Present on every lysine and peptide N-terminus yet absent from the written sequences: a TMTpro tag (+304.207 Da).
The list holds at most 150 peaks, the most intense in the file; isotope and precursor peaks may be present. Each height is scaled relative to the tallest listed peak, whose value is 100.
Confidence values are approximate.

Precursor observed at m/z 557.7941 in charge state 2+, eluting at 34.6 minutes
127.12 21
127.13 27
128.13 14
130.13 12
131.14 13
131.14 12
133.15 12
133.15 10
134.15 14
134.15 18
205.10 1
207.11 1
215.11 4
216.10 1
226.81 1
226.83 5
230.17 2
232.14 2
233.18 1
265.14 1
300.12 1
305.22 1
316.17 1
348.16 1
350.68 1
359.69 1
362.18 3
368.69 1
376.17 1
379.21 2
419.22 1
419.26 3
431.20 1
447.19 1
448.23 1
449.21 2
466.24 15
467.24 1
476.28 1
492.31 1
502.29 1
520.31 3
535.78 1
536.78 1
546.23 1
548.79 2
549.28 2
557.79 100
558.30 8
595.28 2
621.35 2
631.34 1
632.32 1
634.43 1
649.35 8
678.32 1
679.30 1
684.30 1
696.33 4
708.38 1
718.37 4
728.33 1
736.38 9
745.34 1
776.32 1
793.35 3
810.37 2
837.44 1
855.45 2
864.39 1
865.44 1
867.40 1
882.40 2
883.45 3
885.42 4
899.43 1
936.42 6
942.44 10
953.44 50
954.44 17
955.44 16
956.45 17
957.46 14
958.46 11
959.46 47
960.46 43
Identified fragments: 127.12 (tag reporter), 127.13 (tag reporter), 128.13 (tag reporter), 130.13 (tag reporter), 131.14 (tag reporter), 131.14 (tag reporter), 133.15 (tag reporter), 133.15 (tag reporter), 134.15 (tag reporter), 134.15 (tag reporter), 215.11 (y2-NH3), 232.14 (y2), 305.22 (intact tag), 362.18 (y3-NH3), 379.21 (y3), 419.26 (b1), 448.23 (y4-H2O), 449.21 (y4-NH3), 466.24 (y4), 467.24 (y4 13C), 492.31 (a2), 502.29 (b2-H2O), 520.31 (b2), 548.79 (p-H2O 2+), 549.28 (p-NH3 2+), 557.79 (p 2+), 558.30 (p 2+ 13C), 595.28 (y5), 621.35 (a3), 631.34 (b3-H2O), 632.32 (b3-NH3), 649.35 (b3), 678.32 (y6-H2O), 679.30 (y6-NH3), 696.33 (y6), 708.38 (a4), 718.37 (b4-H2O), 736.38 (b4), 855.45 (a5), 865.44 (b5-H2O), 883.45 (b5)
Best hit: NTESFGR
Estimated confidence: 99%
Monoisotopic mass: 1113.5739 Da; Error: -0.3 ppm; Share of listed intensity explained: 56%; Bonds covered: 5 of 6; Source protein: Protein-export membrane protein SecF (secF, Q6MKZ3); Precursor neutral mass: 1113.574 Da; Residues the ladder does not order: G6-R7

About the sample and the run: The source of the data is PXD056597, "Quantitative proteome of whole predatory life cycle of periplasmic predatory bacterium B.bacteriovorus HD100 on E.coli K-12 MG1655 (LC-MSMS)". Sample source (organism): Bdellovibrio bacteriovorus HD100. Sample conditions: strain: HD100 and K-12 MG1655; material: cell pellet; genotype: wild type; medium: Ca/HEPES buffer. Proteolysis: trypsin. Instrument for these spectra: Orbitrap Fusion Lumos.